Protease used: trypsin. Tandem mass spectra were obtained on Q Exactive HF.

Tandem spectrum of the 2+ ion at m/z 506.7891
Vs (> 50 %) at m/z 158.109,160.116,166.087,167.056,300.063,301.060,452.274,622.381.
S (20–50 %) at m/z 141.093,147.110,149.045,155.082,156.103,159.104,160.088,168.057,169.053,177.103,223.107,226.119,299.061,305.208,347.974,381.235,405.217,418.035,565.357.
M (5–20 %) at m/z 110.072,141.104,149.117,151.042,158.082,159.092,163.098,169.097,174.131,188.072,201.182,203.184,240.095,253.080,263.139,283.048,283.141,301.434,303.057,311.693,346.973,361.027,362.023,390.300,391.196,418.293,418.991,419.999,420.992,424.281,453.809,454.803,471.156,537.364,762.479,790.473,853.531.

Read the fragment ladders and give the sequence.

The precursor sits at m/z 506.7891 with charge 2+, so the neutral mass is 1011.564 Da.

Beginning at water plus a proton (19.018), read the y ions from the C-terminus:
y1 166.087: +147.069 = F
y2 223.107: +57.020 = G
y4 391.196: +168.089 = a mass that would fit A + P
MH+ exceeds the last y ion by 621.37, corresponding to a gap of unknown composition

b ladder as read from the N-terminus, with a proton (1.007) as the base:
b1 452.274: +451.267 = F with the terminal +304.21
b2 565.357: +113.083 = L/I
b3 622.381: +57.024 = G
b5 790.473: +168.092 = a mass that would fit A + P
From the last b ion to the whole peptide (MH+ - H2O): 204.09 = a mass that would fit F + G

From these steps alone: (itraq8)-FLG{168.092}GF. L stands for leucine or isoleucine, which have the same mass.

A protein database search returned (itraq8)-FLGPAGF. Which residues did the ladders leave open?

PA accounts for the 168.092 gap (calc. 168.090).
Its calculated mass is 1011.570 Da, and the precursor gives 1011.564.

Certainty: 95%
Fragment ions: y1 166.087 | y2 223.107 | y4 391.196 | b1 452.274 | b2 565.357 | b3 622.381 | b5 790.473 | a1 424.281 | a2 537.364 | a5 762.479 | GPA internal 226.119 | GPAG internal 283.141